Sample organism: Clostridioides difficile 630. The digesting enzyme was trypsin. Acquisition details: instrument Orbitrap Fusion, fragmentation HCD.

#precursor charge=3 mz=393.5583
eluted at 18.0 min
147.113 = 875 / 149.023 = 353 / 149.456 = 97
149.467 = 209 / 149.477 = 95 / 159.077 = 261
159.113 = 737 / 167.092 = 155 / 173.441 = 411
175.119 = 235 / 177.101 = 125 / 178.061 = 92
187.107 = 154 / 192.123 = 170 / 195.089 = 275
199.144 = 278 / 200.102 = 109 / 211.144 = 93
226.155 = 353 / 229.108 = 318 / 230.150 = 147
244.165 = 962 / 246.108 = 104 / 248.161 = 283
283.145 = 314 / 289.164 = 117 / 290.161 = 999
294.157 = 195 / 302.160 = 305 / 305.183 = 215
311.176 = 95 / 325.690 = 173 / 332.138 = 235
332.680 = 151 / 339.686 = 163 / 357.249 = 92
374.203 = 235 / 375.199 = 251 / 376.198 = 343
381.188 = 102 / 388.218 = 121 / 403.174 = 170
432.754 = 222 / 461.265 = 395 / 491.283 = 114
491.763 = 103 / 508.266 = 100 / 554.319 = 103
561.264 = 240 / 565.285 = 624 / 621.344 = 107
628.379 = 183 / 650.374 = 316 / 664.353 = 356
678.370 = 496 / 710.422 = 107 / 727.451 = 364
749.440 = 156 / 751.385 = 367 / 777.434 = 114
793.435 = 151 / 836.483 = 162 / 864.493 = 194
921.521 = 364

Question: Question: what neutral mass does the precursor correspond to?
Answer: Taking the proton mass 1.00728 off the m/z and then multiplying by 3 gives 1177.653 Da.

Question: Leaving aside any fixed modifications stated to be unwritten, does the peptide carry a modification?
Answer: No, there is none to report.

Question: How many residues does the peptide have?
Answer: Number of residues: 11.

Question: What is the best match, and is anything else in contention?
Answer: ASVGHVRDLPK
Estimated probability: 0.99

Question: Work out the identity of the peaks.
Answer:
mz,ion
147.11,y1+
159.08,b2+
226.16,y2-H2O+
230.15,a3+
244.17,y2+
294.16,int(VGH)
357.25,y3+
381.19,int(SVGH)
432.75,y7++
461.27,y8++
508.27,b10-NH3++
554.32,y10++
628.38,y5+
710.42,y6-NH3+
727.45,y6+
864.49,y7+
921.52,y8+

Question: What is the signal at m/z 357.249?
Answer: You are looking at y3+ at m/z 357.249, which corresponds to the last 3 residues (LPK), charge 1+.

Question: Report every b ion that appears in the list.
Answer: b2.